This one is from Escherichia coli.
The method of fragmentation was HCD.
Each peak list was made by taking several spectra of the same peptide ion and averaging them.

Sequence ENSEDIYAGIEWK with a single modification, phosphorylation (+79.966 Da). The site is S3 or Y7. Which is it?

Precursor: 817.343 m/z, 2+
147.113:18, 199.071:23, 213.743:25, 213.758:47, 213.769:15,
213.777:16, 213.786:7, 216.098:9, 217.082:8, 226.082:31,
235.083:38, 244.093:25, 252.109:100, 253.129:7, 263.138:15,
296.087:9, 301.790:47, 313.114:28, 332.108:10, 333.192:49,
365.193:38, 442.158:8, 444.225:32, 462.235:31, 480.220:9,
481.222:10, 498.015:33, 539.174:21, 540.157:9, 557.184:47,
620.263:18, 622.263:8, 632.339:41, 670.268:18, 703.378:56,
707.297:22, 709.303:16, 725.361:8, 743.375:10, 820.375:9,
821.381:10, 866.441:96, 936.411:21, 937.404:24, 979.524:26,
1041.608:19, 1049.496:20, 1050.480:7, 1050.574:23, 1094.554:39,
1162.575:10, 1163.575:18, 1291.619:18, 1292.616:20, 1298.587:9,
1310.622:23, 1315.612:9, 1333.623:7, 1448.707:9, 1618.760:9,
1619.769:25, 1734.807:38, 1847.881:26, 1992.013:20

With the modification at S3, the peptide reads ENS[Phospho]EDIYAGIEWK. Judged by y7 at 866.441, y8 at 979.524 and y9 at 1094.554, the fit is to S3 and not to Y7.

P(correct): 99%
Peaks accounted for: y1 at 147.113; a2 at 216.098; b2-18 at 226.082; b2 at 244.093; b3-98 at 313.114; y2 at 333.192; b4-98 at 442.158; y3-18 at 444.225; y3 at 462.235; b5-98 at 557.184; y5 at 632.339; b6-98 at 670.268; y6 at 703.378; y7 at 866.441; y8 at 979.524; y9 at 1094.554; y11-98 at 1292.616